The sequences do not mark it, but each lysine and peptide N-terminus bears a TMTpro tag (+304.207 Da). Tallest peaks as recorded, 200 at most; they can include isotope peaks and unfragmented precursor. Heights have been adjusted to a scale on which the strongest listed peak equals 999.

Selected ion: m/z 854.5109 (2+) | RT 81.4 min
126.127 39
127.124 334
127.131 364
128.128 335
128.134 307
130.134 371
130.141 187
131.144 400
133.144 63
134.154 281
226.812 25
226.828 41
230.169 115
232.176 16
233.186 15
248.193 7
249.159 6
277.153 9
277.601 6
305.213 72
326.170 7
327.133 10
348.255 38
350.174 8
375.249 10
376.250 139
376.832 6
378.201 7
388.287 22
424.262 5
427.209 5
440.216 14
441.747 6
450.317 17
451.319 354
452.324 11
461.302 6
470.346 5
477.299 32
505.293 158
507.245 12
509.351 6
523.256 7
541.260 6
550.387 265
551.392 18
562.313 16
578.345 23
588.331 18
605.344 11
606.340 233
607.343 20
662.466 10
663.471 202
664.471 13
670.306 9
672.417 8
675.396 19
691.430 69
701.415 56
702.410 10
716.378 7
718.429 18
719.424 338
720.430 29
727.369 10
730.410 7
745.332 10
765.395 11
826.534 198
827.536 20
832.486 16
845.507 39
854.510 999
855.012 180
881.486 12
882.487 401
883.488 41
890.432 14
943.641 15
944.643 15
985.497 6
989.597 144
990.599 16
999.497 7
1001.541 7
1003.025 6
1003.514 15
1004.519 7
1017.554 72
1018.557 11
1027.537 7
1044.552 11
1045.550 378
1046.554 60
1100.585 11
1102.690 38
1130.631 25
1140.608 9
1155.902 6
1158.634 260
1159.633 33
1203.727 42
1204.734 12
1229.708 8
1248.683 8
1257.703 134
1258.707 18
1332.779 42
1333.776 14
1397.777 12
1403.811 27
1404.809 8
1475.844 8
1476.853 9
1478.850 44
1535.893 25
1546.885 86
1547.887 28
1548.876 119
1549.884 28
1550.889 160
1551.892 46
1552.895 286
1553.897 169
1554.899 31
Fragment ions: 451.319 (y1 +K) | 550.387 (y2 +V) | 663.471 (y3 +I) | 826.534 (y4 +Y) | 989.597 (y5 +Y) | 1102.690 (y6 +L) | 1203.727 (y7 +T) | 1332.779 (y8 +E) | 376.250 (b1 +A) | 505.293 (b2 +E) | 606.340 (b3 +T) | 719.424 (b4 +L) | 882.487 (b5 +Y) | 1045.550 (b6 +Y) | 1158.634 (b7 +I) | 1257.703 (b8 +V) | 588.331 (b3-H2O) | 701.415 (b4-H2O) | 1027.537 (b6-H2O) | 348.255 (a1) | 477.299 (a2) | 578.345 (a3) | 691.430 (a4) | 1017.554 (a6) | 1229.708 (a8) | 845.507 (precursor-H2O 2+) | 854.510 (precursor 2+) | 249.159 (internal-LY-CO) | 277.153 (internal-LY) | 327.133 (internal-YY) | 378.201 (internal-TLY) | 440.216 (internal-LYY) | 507.245 (internal-ETLY) | 541.260 (internal-TLYY) | 305.213 (whole tag) | 126.127 (reporter) | 127.124 (reporter) | 127.131 (reporter) | 128.128 (reporter) | 128.134 (reporter) | 130.134 (reporter) | 130.141 (reporter) | 131.144 (reporter) | 133.144 (reporter) | 134.154 (reporter) | 452.324 (y1 isotope) | 551.392 (y2 isotope) | 607.343 (b3 isotope) | 664.471 (y3 isotope) | 720.430 (b4 isotope) | 827.536 (y4 isotope) | 855.012 (precursor 2+ isotope) | 883.488 (b5 isotope) | 990.599 (y5 isotope) | 1018.557 (a6 isotope) | 1046.554 (b6 isotope) | 1159.633 (b7 isotope) | 1204.734 (y7 isotope) | 1258.707 (b8 isotope) | 1333.776 (y8 isotope)
Rank 1: AETLYYIVK
Assignment confidence: near certain
PTMs: only the fixed ones; Precursor mass error: -1.8 ppm; Share of listed intensity explained: 82%; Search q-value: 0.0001; Neutral mass: 1707.007 Da; Order taken from the database: none

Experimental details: Proteins were proteolysed with trypsin. Spectra were acquired on Orbitrap Fusion Lumos.